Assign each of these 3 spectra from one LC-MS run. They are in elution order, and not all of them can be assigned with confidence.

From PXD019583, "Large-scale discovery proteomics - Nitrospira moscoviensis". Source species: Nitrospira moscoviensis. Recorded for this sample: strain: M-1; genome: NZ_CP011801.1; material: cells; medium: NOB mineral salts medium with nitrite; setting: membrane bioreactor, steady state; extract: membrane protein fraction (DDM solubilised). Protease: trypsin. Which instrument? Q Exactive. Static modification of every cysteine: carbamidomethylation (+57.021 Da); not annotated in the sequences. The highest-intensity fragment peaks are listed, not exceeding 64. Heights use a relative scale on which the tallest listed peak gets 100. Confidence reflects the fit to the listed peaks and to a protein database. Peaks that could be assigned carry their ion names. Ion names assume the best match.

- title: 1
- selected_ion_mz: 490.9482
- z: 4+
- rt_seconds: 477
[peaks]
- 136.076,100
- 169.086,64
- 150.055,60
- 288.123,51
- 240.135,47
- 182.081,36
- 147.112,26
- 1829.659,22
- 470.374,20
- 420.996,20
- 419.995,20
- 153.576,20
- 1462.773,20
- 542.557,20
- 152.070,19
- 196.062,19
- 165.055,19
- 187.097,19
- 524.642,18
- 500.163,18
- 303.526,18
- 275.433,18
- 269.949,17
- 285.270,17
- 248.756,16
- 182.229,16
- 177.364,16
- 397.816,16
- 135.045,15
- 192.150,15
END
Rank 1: unknown

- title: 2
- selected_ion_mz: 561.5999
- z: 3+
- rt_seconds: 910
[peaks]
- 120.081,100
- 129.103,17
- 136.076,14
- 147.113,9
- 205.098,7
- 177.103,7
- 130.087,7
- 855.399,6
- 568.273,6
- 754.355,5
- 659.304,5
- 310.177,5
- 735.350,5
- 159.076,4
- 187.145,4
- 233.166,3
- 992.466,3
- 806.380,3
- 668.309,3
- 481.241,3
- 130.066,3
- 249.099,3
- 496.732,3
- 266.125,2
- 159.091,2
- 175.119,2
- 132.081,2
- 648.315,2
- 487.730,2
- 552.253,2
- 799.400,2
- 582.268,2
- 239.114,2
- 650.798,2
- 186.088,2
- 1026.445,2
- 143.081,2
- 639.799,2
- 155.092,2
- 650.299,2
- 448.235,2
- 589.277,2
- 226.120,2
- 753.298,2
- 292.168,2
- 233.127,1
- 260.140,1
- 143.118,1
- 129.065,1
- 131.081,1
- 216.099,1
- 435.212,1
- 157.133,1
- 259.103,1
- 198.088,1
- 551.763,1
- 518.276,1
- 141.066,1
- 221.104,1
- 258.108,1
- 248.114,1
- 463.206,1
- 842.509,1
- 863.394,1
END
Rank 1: unassigned

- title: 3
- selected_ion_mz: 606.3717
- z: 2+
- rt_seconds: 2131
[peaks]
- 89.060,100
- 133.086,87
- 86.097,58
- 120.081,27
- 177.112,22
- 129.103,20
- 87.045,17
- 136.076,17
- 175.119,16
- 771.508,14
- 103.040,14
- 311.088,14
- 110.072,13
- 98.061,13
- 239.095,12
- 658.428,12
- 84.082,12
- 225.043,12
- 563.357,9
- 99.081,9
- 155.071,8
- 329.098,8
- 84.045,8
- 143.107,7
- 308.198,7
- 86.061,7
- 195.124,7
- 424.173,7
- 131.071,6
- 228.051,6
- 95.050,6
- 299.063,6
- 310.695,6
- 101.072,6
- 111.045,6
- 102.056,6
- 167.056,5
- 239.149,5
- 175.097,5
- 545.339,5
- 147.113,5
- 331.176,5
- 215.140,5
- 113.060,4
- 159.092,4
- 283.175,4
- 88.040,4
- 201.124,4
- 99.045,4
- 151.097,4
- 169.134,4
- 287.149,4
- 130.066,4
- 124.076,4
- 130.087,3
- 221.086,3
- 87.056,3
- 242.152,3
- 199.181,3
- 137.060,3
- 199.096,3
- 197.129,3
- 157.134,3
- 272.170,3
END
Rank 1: no reliable match